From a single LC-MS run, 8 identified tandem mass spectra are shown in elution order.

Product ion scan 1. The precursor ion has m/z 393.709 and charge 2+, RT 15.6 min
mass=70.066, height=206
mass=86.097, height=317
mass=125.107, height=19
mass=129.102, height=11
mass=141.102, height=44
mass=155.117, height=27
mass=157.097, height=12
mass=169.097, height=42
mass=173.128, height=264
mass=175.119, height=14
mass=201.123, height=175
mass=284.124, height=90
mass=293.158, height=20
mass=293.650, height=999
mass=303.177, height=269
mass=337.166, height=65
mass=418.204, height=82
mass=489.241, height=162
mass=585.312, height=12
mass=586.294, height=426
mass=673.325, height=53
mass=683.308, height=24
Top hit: LSPAN(deam)QR
Probability: 98%
Not ruled out: none close
Formula: C32H55N11O12
Calculated mass: 785.4032 Da
Bonds covered: 6 of 6
Interpreted peaks: 175.119 [y1], 303.177 [y2], 418.204 [y3], 489.241 [y4], 586.294 [y5], 293.650 [y5(2+)], 673.325 [y6], 337.166 [y6(2+)], 201.123 [b2], 173.128 [a2], 141.102 [PA-CO internal], 169.097 [PA internal], 284.124 [PAN(deam) internal], 70.066 [imm. P], 86.097 [imm. L/I]

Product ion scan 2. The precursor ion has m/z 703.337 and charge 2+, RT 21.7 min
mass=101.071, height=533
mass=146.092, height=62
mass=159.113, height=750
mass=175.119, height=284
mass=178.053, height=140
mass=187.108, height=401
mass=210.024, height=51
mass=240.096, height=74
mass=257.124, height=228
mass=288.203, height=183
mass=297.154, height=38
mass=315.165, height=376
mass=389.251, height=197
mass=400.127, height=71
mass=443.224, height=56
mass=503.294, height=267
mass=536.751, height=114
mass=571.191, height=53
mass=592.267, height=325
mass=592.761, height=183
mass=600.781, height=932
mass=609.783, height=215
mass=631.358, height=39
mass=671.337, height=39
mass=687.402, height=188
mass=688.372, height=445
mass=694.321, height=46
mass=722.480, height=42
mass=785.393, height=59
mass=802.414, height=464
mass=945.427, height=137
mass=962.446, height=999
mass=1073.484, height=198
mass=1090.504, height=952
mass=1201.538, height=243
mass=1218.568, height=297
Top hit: SVQQC(cam)NGQNTLR selected as M+1
Probability: 99%
Not ruled out: none close
Formula: C54H93N21O21S
Calculated mass: 1403.6576 Da
Bonds covered: 9 of 11
Interpreted peaks: 175.119 [y1], 288.203 [y2], 389.251 [y3], 503.294 [y4], 688.372 [y6], 802.414 [y7], 962.446 [y8], 1090.504 [y9], 1218.568 [y10], 609.783 [y10(2+)], 187.108 [b2], 315.165 [b3], 443.224 [b4], 785.393 [y7-NH3], 945.427 [y8-NH3], 1073.484 [y9-NH3], 536.751 [y9-H2O(2+)], 1201.538 [y10-NH3], 600.781 [y10-H2O(2+)], 297.154 [b3-H2O], 159.113 [a2], 694.321 [parent-NH3(2+)], 257.124 [QQ internal], 101.071 [imm. Q]

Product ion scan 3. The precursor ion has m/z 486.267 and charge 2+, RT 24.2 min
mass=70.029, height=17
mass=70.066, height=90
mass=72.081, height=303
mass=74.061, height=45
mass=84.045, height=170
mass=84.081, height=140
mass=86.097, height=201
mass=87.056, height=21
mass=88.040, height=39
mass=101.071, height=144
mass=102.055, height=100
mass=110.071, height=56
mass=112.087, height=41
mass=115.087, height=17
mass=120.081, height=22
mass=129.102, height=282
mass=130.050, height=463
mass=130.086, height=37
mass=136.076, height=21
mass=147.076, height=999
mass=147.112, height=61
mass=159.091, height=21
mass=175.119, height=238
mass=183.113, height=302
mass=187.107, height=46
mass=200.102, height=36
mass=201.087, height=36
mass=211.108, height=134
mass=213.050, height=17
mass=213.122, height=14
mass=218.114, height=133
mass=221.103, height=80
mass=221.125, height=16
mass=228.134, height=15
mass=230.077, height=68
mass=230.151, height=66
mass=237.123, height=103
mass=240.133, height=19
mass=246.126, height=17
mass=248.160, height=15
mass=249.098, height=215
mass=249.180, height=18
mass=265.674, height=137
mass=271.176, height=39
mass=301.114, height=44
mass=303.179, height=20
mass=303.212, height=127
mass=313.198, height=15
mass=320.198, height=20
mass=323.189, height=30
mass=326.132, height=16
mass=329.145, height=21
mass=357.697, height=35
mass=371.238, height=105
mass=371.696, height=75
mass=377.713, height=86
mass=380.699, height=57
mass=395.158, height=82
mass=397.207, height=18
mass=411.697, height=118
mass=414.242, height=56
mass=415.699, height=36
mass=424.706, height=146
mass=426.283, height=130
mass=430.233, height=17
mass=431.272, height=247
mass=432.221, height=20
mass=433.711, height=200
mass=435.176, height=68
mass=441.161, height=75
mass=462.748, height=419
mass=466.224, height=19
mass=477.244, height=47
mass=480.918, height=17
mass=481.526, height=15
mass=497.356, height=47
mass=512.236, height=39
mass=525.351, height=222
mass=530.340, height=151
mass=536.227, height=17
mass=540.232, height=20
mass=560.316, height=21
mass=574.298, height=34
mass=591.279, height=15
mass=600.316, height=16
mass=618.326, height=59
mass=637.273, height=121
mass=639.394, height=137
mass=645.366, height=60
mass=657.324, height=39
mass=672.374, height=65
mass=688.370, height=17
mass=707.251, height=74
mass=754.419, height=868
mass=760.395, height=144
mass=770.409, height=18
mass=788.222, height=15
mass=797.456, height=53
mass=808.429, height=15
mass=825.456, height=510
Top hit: GRVLVNDAQ
Probability: 98%
Not ruled out: none close
Formula: C40H70N14O14
Calculated mass: 970.5196 Da
Bonds covered: 6 of 8
Interpreted peaks: 147.076 [y1], 218.114 [y2], 313.198 [b3], 426.283 [b4], 525.351 [b5], 639.394 [b6], 320.198 [b6(2+)], 754.419 [b7], 377.713 [b7(2+)], 825.456 [b8], 130.050 [y1-NH3], 200.102 [y2-H2O], 201.087 [y2-NH3], 808.429 [b8-NH3], 497.356 [a5], 797.456 [a8], 230.077 [ND internal], 301.114 [NDA internal], 329.145 [VND internal], 72.081 [imm. V], 84.045 [imm. Q-NH3], 86.097 [imm. L/I], 87.056 [imm. N], 88.040 [imm. D], 101.071 [imm. Q], 112.087 [imm. R-NH3]

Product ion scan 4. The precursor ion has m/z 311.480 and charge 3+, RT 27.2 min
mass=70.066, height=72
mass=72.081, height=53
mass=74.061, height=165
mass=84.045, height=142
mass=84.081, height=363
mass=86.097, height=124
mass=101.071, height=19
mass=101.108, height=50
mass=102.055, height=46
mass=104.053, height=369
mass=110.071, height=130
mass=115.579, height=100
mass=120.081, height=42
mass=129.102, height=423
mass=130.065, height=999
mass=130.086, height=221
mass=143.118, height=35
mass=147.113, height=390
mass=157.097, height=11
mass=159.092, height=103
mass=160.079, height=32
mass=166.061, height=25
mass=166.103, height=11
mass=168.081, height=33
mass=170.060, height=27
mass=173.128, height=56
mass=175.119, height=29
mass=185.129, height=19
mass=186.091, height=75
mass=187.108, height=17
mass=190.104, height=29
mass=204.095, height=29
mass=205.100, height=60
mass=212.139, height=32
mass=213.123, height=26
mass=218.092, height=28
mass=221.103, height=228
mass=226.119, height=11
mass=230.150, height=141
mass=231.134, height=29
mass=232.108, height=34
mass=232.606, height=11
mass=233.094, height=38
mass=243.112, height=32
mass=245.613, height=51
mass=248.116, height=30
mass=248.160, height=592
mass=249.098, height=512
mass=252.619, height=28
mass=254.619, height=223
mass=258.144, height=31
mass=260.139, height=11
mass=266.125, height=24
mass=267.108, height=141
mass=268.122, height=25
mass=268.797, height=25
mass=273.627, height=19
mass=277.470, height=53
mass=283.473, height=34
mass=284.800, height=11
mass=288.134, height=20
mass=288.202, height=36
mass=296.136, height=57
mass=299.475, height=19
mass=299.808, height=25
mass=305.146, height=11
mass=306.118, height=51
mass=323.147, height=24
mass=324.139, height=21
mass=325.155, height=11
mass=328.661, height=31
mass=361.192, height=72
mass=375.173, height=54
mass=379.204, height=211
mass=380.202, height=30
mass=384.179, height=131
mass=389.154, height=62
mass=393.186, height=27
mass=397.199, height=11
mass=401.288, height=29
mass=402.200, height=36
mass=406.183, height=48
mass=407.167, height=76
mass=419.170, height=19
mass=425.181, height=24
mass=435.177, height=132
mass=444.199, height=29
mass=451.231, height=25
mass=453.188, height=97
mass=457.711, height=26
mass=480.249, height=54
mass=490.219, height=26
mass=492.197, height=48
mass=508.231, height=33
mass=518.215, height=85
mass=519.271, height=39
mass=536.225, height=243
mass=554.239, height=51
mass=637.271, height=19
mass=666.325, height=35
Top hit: Q(deam)HWTMTK
Probability: 99%
Not ruled out: none close
Formula: C41H61N11O12S
Calculated mass: 931.4222 Da
Bonds covered: 6 of 6
Interpreted peaks: 147.113 [y1], 74.061 [y1(2+)], 248.160 [y2], 379.204 [y3], 190.104 [y3(2+)], 480.249 [y4], 666.325 [y5], 402.200 [y6(2+)], 267.108 [b2], 453.188 [b3], 554.239 [b4], 129.102 [y1-H2O], 130.086 [y1-NH3], 230.150 [y2-H2O], 231.134 [y2-NH3], 115.579 [y2-H2O(2+)], 361.192 [y3-H2O], 325.155 [y5-NH3(2+)], 393.186 [y6-H2O(2+)], 249.098 [b2-H2O], 435.177 [b3-H2O], 218.092 [b3-H2O(2+)], 536.225 [b4-H2O], 102.055 [a1], 205.100 [TM-CO internal], 233.094 [TM internal], 260.139 [WT-CO internal], 288.134 [WT internal], 84.081 [imm. K-NH3], 101.108 [imm. K], 104.053 [imm. M], 110.071 [imm. H], 159.092 [imm. W]

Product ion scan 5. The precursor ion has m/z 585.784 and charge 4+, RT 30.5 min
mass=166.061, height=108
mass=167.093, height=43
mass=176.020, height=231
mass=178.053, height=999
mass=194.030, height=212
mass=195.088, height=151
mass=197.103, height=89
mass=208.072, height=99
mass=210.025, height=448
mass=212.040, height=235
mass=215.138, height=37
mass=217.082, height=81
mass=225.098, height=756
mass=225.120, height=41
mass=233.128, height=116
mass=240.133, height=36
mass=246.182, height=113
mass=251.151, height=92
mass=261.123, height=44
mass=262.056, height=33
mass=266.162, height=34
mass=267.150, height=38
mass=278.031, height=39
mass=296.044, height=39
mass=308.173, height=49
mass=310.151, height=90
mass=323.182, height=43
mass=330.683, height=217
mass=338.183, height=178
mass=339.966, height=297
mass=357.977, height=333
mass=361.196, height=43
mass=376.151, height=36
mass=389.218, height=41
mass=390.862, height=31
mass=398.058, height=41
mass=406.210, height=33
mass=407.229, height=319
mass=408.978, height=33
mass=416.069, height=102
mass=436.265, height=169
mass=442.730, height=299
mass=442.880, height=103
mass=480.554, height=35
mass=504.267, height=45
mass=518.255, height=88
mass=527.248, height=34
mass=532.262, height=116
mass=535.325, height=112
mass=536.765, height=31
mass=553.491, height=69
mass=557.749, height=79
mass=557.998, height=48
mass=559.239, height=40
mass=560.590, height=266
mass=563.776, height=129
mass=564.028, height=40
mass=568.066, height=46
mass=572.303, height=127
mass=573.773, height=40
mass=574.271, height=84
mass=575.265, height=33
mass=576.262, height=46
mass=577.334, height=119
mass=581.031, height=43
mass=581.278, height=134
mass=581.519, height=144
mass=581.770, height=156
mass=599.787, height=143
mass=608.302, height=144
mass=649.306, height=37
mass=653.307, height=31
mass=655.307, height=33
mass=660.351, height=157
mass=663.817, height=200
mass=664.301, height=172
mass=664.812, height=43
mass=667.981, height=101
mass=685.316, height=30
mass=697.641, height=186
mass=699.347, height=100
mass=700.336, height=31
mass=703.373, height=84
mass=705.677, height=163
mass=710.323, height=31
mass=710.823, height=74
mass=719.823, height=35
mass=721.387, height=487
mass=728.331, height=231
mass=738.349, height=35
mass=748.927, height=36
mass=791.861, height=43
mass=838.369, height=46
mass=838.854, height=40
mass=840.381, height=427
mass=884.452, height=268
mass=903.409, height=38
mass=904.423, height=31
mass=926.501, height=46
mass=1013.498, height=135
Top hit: SHLGHKPYDYQEYGEKPYK selected as M+1
Probability: 99%
Not ruled out: none close
Formula: C108H151N27O32
Calculated mass: 2338.1018 Da
Bonds covered: 15 of 18
Interpreted peaks: 407.229 [y3], 535.325 [y4], 721.387 [y6], 361.196 [y6(2+)], 884.452 [y7], 442.730 [y7(2+)], 1013.498 [y8], 710.323 [y11(2+)], 791.861 [y12(2+)], 840.381 [y13(2+)], 560.590 [y13(3+)], 904.423 [y14(2+)], 667.981 [y16(3+)], 705.677 [y17(3+)], 563.776 [y18(4+)], 225.098 [b2], 338.183 [b3], 532.262 [b5], 660.351 [b6], 330.683 [b6(2+)], 518.255 [b9(2+)], 599.787 [b10(2+)], 663.817 [b11(2+)], 442.880 [b11(3+)], 728.331 [b12(2+)], 838.369 [b14(2+)], 389.218 [y3-H2O], 703.373 [y6-H2O], 655.307 [b11-NH3(2+)], 719.823 [b12-NH3(2+)], 197.103 [a2], 504.267 [a5], 581.031 [parent-H2O(4+)], 581.278 [parent-NH3(4+)], 167.093 [GH-CO internal], 195.088 [GH internal], 233.128 [PY-CO internal], 251.151 [HL internal], 261.123 [PY internal], 266.162 [HK internal], 308.173 [HLG internal], 323.182 [GHK internal], 376.151 [PYD internal], 436.265 [LGHK internal], 564.028 [y18(4+) M+1], 710.823 [y11(2+) M+1]

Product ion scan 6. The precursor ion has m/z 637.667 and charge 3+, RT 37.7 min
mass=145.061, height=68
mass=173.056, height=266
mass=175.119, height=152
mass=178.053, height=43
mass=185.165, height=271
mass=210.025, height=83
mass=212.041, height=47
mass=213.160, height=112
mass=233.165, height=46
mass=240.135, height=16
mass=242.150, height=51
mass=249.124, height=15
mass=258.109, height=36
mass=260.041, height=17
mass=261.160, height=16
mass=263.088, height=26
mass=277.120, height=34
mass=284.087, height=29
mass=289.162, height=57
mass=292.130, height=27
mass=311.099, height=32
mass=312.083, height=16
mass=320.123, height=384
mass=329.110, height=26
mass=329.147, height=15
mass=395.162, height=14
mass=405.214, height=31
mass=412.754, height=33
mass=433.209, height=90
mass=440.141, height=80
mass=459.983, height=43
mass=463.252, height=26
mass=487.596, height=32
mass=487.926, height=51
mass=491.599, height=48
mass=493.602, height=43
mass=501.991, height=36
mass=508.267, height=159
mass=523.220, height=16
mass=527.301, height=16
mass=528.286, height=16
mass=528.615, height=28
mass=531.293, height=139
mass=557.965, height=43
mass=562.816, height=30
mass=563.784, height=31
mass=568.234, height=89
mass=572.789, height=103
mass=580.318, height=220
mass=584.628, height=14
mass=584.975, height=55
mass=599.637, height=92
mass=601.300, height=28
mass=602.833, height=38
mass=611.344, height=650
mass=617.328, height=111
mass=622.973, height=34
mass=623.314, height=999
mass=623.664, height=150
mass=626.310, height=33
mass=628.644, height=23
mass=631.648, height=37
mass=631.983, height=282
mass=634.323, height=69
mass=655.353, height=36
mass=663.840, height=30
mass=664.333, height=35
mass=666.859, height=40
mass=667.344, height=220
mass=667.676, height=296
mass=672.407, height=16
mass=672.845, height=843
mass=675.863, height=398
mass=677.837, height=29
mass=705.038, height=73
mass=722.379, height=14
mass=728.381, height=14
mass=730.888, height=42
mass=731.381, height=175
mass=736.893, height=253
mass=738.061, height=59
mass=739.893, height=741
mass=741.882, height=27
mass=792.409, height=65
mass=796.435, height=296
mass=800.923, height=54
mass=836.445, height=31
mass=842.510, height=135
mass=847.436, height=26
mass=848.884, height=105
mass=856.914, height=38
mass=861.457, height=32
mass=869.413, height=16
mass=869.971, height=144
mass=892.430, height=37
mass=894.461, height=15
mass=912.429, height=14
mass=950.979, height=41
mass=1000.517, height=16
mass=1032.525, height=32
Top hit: (carb)-EFIQEPAKNRPGPQTR
Probability: 90%
Not ruled out: none close
Formula: C82H131N27O26
Calculated mass: 1909.9759 Da
Bonds covered: 10 of 15
Interpreted peaks: 175.119 [y1], 655.353 [y6], 463.252 [y8(2+)], 527.301 [y9(2+)], 562.816 [y10(2+)], 611.344 [y11(2+)], 675.863 [y12(2+)], 739.893 [y13(2+)], 493.602 [y13(3+)], 796.435 [y14(2+)], 531.293 [y14(3+)], 869.971 [y15(2+)], 580.318 [y15(3+)], 173.056 [b1], 320.123 [b2], 433.209 [b3], 602.833 [y11-NH3(2+)], 666.859 [y12-H2O(2+)], 730.888 [y13-H2O(2+)], 731.381 [y13-NH3(2+)], 861.457 [y15-NH3(2+)], 145.061 [a1], 292.130 [a2], 405.214 [a3], 233.165 [FI-CO internal], 242.150 [IQ internal], 258.109 [QE internal], 261.160 [FI internal]

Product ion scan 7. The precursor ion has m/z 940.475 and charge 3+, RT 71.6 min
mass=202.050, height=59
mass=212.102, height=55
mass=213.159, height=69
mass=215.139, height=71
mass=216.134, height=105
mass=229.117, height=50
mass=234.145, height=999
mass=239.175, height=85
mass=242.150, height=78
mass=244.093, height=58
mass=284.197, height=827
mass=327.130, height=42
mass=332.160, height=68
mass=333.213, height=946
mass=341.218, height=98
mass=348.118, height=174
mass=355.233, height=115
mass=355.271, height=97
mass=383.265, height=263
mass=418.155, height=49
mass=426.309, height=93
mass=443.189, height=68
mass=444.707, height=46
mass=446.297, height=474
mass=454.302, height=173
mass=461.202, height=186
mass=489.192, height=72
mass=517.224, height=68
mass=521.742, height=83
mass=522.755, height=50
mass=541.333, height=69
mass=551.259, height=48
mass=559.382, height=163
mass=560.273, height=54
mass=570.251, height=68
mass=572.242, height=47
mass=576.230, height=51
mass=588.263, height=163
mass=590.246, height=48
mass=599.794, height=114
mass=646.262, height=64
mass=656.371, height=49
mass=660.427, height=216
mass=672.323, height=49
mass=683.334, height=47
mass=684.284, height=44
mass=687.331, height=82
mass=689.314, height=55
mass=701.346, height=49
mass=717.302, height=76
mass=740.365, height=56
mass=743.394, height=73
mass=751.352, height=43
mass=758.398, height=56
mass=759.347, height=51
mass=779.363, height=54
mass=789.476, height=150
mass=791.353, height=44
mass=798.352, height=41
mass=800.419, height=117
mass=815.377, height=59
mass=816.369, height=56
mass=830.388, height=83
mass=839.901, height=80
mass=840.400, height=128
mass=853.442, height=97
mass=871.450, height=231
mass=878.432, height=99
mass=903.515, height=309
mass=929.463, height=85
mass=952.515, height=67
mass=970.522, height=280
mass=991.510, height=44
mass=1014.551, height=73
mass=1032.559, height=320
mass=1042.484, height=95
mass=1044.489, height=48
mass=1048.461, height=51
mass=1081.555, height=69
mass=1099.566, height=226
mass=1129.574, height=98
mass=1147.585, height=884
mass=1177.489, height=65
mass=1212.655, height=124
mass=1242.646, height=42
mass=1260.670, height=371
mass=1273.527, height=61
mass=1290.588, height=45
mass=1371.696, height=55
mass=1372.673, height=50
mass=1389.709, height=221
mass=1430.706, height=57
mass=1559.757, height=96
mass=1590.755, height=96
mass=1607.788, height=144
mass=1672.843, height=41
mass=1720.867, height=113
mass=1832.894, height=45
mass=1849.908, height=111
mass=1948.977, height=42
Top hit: GILVASDSGAVELW(diox)ELDENETLIVSK
Probability: 90%
Not ruled out: none close
Formula: C123H199N29O46
Calculated mass: 2818.4124 Da
Bonds covered: 21 of 25
Interpreted peaks: 234.145 [y2], 333.213 [y3], 446.297 [y4], 559.382 [y5], 660.427 [y6], 789.476 [y7], 903.515 [y8], 1032.559 [y9], 1147.585 [y10], 1260.670 [y11], 1389.709 [y12], 1607.788 [y13], 1720.867 [y14], 1849.908 [y15], 1948.977 [y16], 284.197 [b3], 383.265 [b4], 454.302 [b5], 541.333 [b6], 743.394 [b8], 800.419 [b9], 871.450 [b10], 970.522 [b11], 1099.566 [b12], 1212.655 [b13], 1430.706 [b14], 1559.757 [b15], 1672.843 [b16], 216.134 [y2-H2O], 215.139 [y4-NH3(2+)], 1014.551 [y9-H2O], 1129.574 [y10-H2O], 1242.646 [y11-H2O], 1371.696 [y12-H2O], 1372.673 [y12-NH3], 1590.755 [y13-NH3], 1832.894 [y15-NH3], 853.442 [b10-H2O], 952.515 [b11-H2O], 1081.555 [b12-H2O], 355.271 [a4], 426.309 [a5], 213.159 [LV internal], 229.117 [VE internal], 244.093 [EN internal], 332.160 [LW(diox) internal], 348.118 [W(diox)E internal], 443.189 [ELW(diox)-H2O internal], 461.202 [ELW(diox) internal], 560.273 [VELW(diox) internal], 576.230 [W(diox)ELD internal], 590.246 [ELW(diox)E internal]

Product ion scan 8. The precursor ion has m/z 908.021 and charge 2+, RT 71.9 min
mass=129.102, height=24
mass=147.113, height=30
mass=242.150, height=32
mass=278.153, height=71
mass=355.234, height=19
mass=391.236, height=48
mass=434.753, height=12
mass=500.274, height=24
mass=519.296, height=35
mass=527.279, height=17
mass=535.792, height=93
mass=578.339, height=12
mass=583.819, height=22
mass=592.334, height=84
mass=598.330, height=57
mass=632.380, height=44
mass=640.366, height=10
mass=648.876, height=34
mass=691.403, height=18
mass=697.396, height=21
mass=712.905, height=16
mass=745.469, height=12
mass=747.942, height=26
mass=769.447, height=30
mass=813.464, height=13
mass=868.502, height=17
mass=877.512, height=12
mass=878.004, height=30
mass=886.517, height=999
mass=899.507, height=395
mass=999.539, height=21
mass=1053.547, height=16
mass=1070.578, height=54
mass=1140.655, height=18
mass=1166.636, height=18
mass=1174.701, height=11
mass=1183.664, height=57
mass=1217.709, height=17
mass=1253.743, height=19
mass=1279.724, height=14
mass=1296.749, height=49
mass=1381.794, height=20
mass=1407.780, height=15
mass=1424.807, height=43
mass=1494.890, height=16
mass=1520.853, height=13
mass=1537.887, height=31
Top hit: RVQVDVK(carb)MAILQIMK
Probability: 90%
Not ruled out: none close
Formula: C79H143N23O21S2
Calculated mass: 1814.0270 Da
Bonds covered: 10 of 14
Interpreted peaks: 147.113 [y1], 278.153 [y2], 391.236 [y3], 519.296 [y4], 632.380 [y5], 745.469 [y6], 1217.709 [y10], 598.330 [b5], 697.396 [b6], 868.502 [b7], 434.753 [b7(2+)], 999.539 [b8], 500.274 [b8(2+)], 1070.578 [b9], 535.792 [b9(2+)], 1183.664 [b10], 592.334 [b10(2+)], 1296.749 [b11], 648.876 [b11(2+)], 1424.807 [b12], 712.905 [b12(2+)], 1537.887 [b13], 769.447 [b13(2+)], 129.102 [y1-H2O], 1053.547 [b9-NH3], 527.279 [b9-NH3(2+)], 1166.636 [b10-NH3], 583.819 [b10-NH3(2+)], 1279.724 [b11-NH3], 640.366 [b11-NH3(2+)], 1407.780 [b12-NH3], 1520.853 [b13-NH3], 899.507 [parent-NH3(2+)], 242.150 [LQ internal], 355.234 [ILQ internal]

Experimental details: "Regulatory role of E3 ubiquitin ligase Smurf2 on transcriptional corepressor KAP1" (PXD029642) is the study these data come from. The sample derives from Homo sapiens. Sample conditions: strain: HEK293T; material: cells; genotype: FLAG-KAP1 overexpression. The peptides come from proteins digested with trypsin. Fragmentation was carried out by HCD, with Q Exactive as the instrument.